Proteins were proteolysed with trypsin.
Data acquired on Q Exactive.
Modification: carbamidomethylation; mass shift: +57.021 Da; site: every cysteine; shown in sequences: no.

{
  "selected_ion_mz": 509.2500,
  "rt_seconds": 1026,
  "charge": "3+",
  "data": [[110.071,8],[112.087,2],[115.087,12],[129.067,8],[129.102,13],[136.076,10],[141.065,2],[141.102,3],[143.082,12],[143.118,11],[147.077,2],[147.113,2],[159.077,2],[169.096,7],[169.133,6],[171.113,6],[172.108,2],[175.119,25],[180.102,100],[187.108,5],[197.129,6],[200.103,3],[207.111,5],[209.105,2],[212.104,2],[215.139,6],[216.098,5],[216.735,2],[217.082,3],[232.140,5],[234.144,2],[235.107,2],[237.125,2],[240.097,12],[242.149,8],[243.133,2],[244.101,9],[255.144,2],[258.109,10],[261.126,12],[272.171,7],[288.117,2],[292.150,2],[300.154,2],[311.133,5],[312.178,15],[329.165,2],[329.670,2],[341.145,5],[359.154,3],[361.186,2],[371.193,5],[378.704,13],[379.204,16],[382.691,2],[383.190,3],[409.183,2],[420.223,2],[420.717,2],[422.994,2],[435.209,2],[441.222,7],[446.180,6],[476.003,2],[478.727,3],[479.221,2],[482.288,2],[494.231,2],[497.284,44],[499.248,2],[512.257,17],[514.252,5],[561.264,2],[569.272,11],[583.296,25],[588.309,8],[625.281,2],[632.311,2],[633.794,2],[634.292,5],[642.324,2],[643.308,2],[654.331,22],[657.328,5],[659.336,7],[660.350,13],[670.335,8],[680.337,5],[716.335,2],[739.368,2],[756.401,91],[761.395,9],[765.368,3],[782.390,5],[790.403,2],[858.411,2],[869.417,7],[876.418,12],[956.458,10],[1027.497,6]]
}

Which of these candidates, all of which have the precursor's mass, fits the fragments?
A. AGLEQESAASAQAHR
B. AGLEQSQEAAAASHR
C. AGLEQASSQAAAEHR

AGLEQASSQAAAEHR, listed as C.

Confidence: near certain, 99%
Explained peaks: {"y5": 583.296, "y1": 175.119, "y6": 654.331, "y4": 512.257, "y2": 312.178, "y11-H2O++": 569.272, "y9": 956.458, "b2": 129.067, "immonium H": 110.071, "b3": 242.149, "y8": 869.417, "y3": 441.222, "y10": 1027.497, "y10++": 514.252, "b7": 657.328, "y7": 782.390, "y12-NH3++": 634.292, "b4": 371.193, "y9++": 478.727, "y7-NH3": 765.368, "y7-NH3++": 383.190, "y5++": 292.150, "int(GLE)": 300.154, "y8++": 435.209, "y12-H2O++": 633.794, "immonium R-NH3": 112.087, "b5": 499.248, "int(AAEH)": 409.183, "y7-H2O++": 382.691}
Probably co-isolated: AADTYPQPR, 2+, precursor 509.75. Ions: b2 143.082, b3 258.109, y2 272.171, b4 359.154, y4 497.284, y5 660.350, y6 761.395, y7 876.418